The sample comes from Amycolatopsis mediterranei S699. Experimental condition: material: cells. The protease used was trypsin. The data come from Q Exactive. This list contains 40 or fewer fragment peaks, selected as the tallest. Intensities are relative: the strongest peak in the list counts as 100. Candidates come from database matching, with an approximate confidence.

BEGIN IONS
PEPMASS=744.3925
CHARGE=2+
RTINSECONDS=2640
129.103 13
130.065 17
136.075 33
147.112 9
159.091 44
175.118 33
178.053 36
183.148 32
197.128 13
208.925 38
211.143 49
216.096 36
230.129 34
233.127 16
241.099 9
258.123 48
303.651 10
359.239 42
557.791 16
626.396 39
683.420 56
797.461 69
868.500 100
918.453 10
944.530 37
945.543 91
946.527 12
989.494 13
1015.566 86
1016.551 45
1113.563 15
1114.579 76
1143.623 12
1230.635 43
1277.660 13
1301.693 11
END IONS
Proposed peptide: WASQFANGPAVALR, 0.99
Modifications: none | Monoisotopic mass: 1486.7681 Da | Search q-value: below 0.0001 | Organism: Amycolatopsis mediterranei | Neutral mass: 1486.770 Da
Peak assignments: 175.118 y(1), 359.239 y(3), 626.396 y(6), 683.420 y(7), 797.461 y(8), 868.500 y(9), 1015.566 y(10), 1143.623 y(11), 1301.693 y(13), 258.123 b(2), 230.129 a(2), 216.096 SQ internal, 159.091 imm W